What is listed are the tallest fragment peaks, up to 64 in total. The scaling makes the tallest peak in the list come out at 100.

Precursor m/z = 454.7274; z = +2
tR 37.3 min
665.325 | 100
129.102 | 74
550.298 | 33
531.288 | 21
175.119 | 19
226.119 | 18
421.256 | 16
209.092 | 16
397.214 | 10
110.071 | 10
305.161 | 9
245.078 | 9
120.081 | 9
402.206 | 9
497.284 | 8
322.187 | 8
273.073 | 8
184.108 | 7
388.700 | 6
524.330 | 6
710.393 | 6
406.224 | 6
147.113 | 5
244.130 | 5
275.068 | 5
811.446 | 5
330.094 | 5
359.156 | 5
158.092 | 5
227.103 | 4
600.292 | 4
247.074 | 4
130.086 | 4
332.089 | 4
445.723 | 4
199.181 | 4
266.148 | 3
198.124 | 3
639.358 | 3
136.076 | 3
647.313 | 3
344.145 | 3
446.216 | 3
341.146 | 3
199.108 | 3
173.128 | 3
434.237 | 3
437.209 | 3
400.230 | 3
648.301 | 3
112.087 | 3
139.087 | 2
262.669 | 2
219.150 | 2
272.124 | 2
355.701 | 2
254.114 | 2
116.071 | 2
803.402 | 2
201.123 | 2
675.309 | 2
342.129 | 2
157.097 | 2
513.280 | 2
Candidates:
* DKDEVFR (99%)
PTMs: none | Monoisotopic mass: 907.4399 Da | Error: +0.3 ppm | Matched intensity: 52% | Cleavages seen: 6 of 6 | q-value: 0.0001 | Protein match: Lactate utilization protein (GQ588_08485, A0A857DIB4) | Measured neutral mass: 907.440 Da | Order not fixed by the main ion series: none
Peaks accounted for: [(175.119, "y1 +R"), (322.187, "y2 +F"), (421.256, "y3 +V"), (550.298, "y4 +E"), (665.325, "y5 +D"), (397.214, "y6 2+ +K"), (244.130, "b2 +DK"), (359.156, "b3 +D"), (158.092, "y1-NH3"), (305.161, "y2-NH3"), (647.313, "y5-H2O"), (648.301, "y5-NH3"), (388.700, "y6-NH3 2+"), (226.119, "b2-H2O"), (227.103, "b2-NH3"), (341.146, "b3-H2O"), (342.129, "b3-NH3"), (445.723, "p-H2O 2+"), (446.216, "p-NH3 2+"), (245.078, "internal DE"), (344.145, "internal DEV"), (112.087, "imm R-NH3"), (120.081, "imm F")]

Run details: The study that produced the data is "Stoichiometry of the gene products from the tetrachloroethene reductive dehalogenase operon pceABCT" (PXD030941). Sampled organism(s): Dehalobacter restrictus. Proteolysis: trypsin. Spectra were acquired by HCD fragmentation; the instrument was Orbitrap Exploris 480.